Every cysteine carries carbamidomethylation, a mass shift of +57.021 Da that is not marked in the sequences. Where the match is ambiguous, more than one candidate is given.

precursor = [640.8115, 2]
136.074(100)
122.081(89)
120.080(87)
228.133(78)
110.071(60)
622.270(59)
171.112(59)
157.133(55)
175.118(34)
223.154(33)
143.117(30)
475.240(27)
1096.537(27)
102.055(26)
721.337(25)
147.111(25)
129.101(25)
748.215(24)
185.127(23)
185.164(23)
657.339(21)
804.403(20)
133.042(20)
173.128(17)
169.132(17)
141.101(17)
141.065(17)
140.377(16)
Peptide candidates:
1. LGGANFVM[Oxidation]WGGR 99%
Mods: oxidation on M8; Calculated mass: 1279.6132 Da; Cleavages seen: 6 of 11; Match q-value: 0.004
Matched peaks:
- 120.08: immonium F
- 143.12: a2
- 171.11: b2
- 175.12: y1
- 228.13: b3
- 475.24: y4
- 622.27: y5
- 657.34: y6-CH4SO
- 721.34: y6

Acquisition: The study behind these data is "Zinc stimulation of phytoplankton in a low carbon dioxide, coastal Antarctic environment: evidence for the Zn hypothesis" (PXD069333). Shipboard incubation experiments with natural coastal Antarctic phytoplankton communities tested whether zinc, iron and vitamin B12 limit growth. Seawater was amended with iron, zinc, B12, combinations, or the iron chelator desferrioxamine B, and the biomass was analysed by metaproteomics to detect zinc and iron stress proteins. Recorded for this sample: organism: marine phytoplankton community (marine metagenome); material: seawater particulate biomass on GFF filter; setting: coastal Antarctic surface ocean, shipboard incubation; treatment: iron + zinc. Protease used: trypsin. Recorded on Orbitrap Fusion.